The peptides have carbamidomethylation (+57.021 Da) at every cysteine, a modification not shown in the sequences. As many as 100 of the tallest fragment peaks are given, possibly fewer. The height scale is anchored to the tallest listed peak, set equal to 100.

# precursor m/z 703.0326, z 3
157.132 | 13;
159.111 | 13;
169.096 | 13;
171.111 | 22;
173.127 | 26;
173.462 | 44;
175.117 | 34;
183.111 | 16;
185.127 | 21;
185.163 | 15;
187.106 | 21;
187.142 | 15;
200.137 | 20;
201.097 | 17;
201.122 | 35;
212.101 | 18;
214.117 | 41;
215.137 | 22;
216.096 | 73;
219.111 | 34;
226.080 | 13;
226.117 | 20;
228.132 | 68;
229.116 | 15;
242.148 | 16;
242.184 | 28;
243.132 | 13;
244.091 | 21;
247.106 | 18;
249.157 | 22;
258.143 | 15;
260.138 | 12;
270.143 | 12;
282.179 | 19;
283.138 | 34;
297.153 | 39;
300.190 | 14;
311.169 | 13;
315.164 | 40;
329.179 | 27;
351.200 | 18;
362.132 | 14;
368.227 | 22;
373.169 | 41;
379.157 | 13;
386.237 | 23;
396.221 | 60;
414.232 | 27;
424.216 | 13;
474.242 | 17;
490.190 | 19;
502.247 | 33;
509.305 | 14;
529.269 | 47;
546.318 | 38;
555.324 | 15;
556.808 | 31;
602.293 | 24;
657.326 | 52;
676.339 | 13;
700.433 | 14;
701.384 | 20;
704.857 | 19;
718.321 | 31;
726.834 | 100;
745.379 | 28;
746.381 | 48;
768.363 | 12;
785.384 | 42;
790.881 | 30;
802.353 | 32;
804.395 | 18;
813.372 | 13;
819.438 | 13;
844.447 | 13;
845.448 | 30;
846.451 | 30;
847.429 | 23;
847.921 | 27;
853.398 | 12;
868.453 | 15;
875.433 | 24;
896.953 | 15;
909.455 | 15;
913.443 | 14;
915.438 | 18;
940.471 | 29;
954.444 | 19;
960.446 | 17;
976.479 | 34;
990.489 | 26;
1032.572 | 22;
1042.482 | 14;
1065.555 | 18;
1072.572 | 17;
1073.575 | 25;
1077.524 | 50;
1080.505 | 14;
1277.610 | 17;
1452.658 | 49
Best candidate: GGLSVIKPPTDEQQQRPQE (99%)
Formula: C89H147N27O32; Error: +2.6 ppm; Explained intensity: 33%; Peptide ends: one end was not made by the enzyme
Identified fragments:
200.137  a3
228.132  b3
258.143  GLS internal
282.179  LSV-18 internal
297.153  b4-18
300.190  LSV internal
315.164  b4
373.169  y3
386.237  a5
396.221  b5-18
414.232  b5
509.305  b6-18
529.269  y4
657.326  y5
718.321  y12-17^2+
726.834  y12^2+
768.363  y6-17
785.384  y6
790.881  y13^2+
847.429  y14^2+
896.953  y15^2+
913.443  y7
940.471  y16^2+
1042.482  y8
1452.658  y12

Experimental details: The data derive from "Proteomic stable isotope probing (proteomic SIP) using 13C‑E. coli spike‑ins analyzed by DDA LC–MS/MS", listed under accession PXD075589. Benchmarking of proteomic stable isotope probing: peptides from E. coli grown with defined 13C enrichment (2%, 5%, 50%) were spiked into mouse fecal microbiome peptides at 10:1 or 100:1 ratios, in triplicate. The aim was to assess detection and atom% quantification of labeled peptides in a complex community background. Conditions of this sample: organism: mouse gut microbiome with Escherichia coli spike-in; material: feces peptides spiked with E. coli peptides; treatment: 13C-labeled E. coli peptide spike-in; dose: 50 atom% 13C. Peptides were generated by digestion with trypsin. Spectra from Orbitrap Fusion, fragmentation method HCD.